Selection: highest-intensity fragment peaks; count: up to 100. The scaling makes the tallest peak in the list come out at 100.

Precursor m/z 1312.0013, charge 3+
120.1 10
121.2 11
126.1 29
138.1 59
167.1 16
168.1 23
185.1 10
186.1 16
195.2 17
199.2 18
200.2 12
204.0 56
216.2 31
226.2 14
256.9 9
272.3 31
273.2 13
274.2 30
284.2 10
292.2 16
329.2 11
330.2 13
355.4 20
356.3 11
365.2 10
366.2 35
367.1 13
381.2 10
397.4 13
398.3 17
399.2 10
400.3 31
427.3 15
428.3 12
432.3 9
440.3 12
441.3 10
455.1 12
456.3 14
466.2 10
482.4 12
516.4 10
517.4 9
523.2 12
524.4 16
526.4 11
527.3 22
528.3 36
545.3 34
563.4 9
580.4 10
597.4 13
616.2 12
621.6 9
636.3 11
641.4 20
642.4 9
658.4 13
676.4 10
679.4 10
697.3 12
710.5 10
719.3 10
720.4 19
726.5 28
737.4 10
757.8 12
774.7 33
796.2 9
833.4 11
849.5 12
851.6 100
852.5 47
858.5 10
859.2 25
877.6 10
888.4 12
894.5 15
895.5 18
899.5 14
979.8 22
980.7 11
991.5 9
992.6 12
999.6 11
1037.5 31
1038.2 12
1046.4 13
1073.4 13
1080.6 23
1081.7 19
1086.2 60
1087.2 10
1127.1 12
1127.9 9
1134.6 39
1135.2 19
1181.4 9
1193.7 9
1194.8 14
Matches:
- SQLSFLPTEAQAQVS(ph)PPPPYPAPQELTQPLLQQPR 75%
- SQLSFLPT(ph)EAQAQVSPPPPYPAPQELTQPLLQQPR 15%
Measured neutral mass: 3932.982 Da
Ions assigned for the first candidate:
| m/z | ion |
|---|---|
| 851.6 | y7 |
| 852.5 | y7 13C |
| 1134.6 | y20^2 |
| 528.3 | y4 |
| 545.3 | b5-H2O |
| 774.7 | y13^2 |
| 400.3 | y3 |
| 272.3 | y2 |
| 216.2 | b2 |
| 1037.5 | y18^2 |
| 1080.6 | y9 |
| 641.4 | y5 |
| 1081.7 | y9 13C |
| 398.3 | b4-H2O |
| 658.4 | b6-H2O |
| 329.2 | b3 |
| 676.4 | b6 |
| 120.1 | F immonium |
| 642.4 | y5 13C |
| 563.4 | b5 |
| 1193.7 | y10 or b23-H3PO4^2 |

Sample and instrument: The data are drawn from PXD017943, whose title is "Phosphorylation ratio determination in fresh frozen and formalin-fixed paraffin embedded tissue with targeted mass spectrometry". Organism: Homo sapiens. Experimental condition: material: formalin-fixed paraffin-embedded brain tissue; clinical group: glioblastoma multiforme. Recorded on Orbitrap Fusion Lumos. Fragment tolerance: 0.5 m/z.